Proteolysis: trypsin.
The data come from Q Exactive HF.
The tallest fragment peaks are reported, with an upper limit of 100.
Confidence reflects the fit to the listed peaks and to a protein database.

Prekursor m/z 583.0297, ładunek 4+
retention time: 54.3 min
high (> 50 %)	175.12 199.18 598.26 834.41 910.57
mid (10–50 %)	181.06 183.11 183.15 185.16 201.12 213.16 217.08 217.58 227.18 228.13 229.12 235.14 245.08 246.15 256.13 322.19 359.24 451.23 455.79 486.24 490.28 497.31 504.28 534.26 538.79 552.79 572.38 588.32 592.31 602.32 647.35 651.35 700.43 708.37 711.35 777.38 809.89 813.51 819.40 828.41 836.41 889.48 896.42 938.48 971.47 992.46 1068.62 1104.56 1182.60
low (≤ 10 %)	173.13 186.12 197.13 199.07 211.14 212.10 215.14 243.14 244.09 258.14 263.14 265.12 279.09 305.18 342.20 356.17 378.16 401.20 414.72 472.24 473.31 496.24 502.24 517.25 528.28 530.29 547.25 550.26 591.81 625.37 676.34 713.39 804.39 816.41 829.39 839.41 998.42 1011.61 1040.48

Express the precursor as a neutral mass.
2328.090 Da, obtained as 4 × (m/z − 1.00728).

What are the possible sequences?
LREEGKDYIVQDGDIM[Oxidation]EFR
Confidence: highly likely, 90%

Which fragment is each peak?
175.12 -> y1; 256.13 -> b4-17^2; 322.19 -> y2; 356.17 -> y5^2; 414.72 -> b7^2; 451.23 -> y3; 496.24 -> b8^2; 504.28 -> int(YIVQ); 528.28 -> b4; 534.26 -> y4-64; 552.79 -> b9^2; 598.26 -> y4; 602.32 -> b10^2; 647.35 -> y5-64; 711.35 -> y5; 713.39 -> b6; 809.89 -> b14^2; 819.40 -> y7-64; 828.41 -> b7; 998.42 -> y8; 1104.56 -> b9